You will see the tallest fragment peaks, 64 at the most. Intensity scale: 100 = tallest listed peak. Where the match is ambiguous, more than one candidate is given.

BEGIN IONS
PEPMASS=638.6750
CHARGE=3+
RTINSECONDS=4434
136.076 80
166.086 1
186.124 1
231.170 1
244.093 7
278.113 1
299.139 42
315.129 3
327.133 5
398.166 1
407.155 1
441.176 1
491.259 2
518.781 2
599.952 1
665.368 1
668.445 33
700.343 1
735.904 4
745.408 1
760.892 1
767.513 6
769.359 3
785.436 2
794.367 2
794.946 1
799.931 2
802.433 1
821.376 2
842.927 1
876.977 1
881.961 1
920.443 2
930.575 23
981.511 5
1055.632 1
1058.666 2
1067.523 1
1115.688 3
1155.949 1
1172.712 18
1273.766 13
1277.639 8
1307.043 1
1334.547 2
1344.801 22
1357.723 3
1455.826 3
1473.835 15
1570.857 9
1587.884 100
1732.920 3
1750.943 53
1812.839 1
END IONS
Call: YYNEATGGKYVPRAILV, probability 0.99
PTMs: none
Calculated mass: 1913.0047 Da
Bond coverage: 12 of 16
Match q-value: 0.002
Taxon: Homo sapiens
Observed mass: 1913.003 Da
Peaks accounted for: 231.170 -> y2; 668.445 -> y6; 767.513 -> y7; 930.575 -> y8; 1058.666 -> y9; 1115.688 -> y10; 1172.712 -> y11; 1273.766 -> y12; 1344.801 -> y13; 1473.835 -> y14; 1587.884 -> y15; 1750.943 -> y16; 327.133 -> b2; 441.176 -> b3; 1455.826 -> y14-H2O; 1570.857 -> y15-NH3; 785.436 -> y15-H2O++; 1732.920 -> y16-H2O; 299.139 -> a2; 186.124 -> internal GK; 244.093 -> internal NE; 278.113 -> internal YN; 315.129 -> internal NEA; 407.155 -> internal YNE; 136.076 -> immonium Y

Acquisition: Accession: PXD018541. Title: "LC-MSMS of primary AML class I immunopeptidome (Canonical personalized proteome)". The sample material stems from Homo sapiens. Conditions of this sample: material: leukemic blasts; clinical group: acute myeloid leukemia; extract: MHC class I peptides. The analysis was done without digesting the sample with a protease. The instrument used was Q Exactive HF.